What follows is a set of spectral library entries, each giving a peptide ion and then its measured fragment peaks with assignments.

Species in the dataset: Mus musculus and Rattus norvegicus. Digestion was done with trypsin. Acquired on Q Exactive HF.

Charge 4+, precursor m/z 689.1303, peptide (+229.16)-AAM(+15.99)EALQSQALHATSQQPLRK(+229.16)
110.071 56 imm(H)
120.080 13
136.075 11
158.091 4
173.148 5
175.118 18
181.107 5 int(HA-CO)
188.158 10
201.122 6
209.102 16 int(HA)
216.097 18 int(QS)
230.169 100 cleaved tag
242.148 5 int(LQ)
251.148 5 int(LH)
273.210 16 a1
287.132 5 int(SQA)
287.189 5
292.664 5
301.206 17 b1
309.117 6
360.181 5
372.242 33 b2
376.273 21 y1
416.723 10
455.279 12 b3-CH4SO
465.603 15 y10+++
465.783 18
480.752 5
519.276 14 b3
526.977 5 y12+++
541.316 12
556.325 11
584.321 36 b4-CH4SO
593.856 23 y8++
623.812 14
627.362 5
629.373 55 y9++
648.319 30 b4
655.357 43 b5-CH4SO
667.347 10
669.126 17
669.374 5
672.874 16
673.130 73 prec-CH4SO++++
673.382 65 prec-CH4SO++++ 13C
684.875 11 prec-NH3++++
685.122 15 prec-NH3++++ 13C
685.365 12
697.903 50 y10++
719.356 31 b5
725.484 17 y4-NH3
754.444 28 y11++
768.439 13 b6-CH4SO
789.966 26 y12++
810.442 5
832.440 19 b6
845.477 6 y13-NH3++
854.488 5
875.473 4
880.471 5
897.505 31 y14++
921.419 5
2512.207 5
2708.995 4
Chance of being right: 99%